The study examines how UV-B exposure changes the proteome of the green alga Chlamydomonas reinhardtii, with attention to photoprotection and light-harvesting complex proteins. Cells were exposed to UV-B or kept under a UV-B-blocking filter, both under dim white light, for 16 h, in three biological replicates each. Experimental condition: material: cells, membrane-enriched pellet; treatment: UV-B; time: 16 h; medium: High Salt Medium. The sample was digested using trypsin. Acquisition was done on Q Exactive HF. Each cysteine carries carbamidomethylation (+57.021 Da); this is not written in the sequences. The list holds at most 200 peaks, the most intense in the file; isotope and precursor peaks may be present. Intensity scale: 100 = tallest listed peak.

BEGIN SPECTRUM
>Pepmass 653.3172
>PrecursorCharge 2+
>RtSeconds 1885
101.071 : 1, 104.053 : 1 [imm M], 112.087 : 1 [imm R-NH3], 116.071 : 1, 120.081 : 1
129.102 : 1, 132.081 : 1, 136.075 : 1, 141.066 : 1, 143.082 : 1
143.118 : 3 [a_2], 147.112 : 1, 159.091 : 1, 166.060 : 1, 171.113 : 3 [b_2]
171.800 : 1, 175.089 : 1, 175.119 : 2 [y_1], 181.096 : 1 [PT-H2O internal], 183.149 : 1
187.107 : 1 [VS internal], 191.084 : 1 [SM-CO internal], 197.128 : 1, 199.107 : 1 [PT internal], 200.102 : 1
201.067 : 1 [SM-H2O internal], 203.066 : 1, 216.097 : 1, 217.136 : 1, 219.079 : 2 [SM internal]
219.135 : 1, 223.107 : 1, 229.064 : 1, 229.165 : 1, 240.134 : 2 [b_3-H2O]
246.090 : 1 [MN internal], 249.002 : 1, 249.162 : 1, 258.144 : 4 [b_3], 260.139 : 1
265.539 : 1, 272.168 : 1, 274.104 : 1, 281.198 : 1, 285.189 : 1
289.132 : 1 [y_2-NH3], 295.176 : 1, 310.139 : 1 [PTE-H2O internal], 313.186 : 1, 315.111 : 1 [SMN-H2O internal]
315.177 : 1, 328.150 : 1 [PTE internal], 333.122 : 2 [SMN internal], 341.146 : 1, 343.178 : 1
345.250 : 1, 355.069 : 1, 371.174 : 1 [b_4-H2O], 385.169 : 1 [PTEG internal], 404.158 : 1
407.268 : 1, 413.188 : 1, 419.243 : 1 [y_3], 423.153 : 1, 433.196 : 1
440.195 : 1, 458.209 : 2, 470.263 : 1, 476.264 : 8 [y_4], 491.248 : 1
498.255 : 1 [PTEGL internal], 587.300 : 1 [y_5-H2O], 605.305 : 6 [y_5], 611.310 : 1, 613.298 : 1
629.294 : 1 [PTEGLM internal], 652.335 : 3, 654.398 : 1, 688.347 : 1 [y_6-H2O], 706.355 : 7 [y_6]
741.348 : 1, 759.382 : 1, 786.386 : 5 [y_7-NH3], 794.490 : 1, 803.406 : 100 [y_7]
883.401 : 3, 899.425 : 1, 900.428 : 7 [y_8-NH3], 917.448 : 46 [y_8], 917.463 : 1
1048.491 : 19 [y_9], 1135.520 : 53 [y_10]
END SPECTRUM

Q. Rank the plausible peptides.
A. AVSMNPTEGLMR [confident, 99%]

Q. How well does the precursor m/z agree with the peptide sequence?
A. The m/z should be 653.3181 in theory, so the error is -1.4 ppm.

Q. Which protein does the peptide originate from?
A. ATP synthase subunit beta, chloroplastic (atpB, P06541), residues 66 to 77 (not unique: other genes encoding it, 2).

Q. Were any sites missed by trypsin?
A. No, none.